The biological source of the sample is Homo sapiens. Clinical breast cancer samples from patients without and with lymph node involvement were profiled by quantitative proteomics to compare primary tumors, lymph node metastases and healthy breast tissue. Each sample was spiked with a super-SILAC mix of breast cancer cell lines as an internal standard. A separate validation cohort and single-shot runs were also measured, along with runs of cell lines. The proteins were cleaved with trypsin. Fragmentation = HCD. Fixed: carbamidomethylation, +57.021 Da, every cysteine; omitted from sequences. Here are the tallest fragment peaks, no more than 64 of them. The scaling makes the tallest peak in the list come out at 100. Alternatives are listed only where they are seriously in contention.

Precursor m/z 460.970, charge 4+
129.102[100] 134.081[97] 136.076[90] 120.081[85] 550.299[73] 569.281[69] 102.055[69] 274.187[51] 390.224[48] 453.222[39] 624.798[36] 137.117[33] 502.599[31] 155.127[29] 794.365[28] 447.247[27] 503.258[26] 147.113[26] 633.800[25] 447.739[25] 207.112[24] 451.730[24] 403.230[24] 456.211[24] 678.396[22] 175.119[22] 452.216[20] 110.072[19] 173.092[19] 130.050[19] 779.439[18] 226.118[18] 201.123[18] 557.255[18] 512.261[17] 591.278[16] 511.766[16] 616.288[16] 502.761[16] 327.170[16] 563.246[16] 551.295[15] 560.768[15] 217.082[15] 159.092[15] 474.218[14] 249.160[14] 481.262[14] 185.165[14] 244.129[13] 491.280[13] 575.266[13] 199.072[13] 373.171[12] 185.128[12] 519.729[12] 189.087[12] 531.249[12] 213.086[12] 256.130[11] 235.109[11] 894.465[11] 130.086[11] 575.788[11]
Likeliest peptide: DKETTENEN(deam)TKFEVR
Probability correct: 90%
Alternative assignments: DKETTEN(deam)ENTKFEVR (prob. 5%)
Same sequence; the site is what is uncertain.
Mods: deamidation on N9 | Species: Homo sapiens | Stretches of unproven order: D1-K2
Fragment annotation under the best match:
175.119	y1
274.187	y2
403.230	y3
550.299	y4
678.396	y5
779.439	y6
390.224	y6++
894.465	y7
447.739	y7++
512.261	y8++
569.281	y9++
633.800	y10++
244.129	b2
373.171	b3
474.218	b4
575.266	b5
503.258	y8-H2O++
560.768	y9-NH3++
624.798	y10-H2O++
226.118	b2-H2O
456.211	b4-H2O
557.255	b5-H2O
102.055	immonium E
120.081	immonium F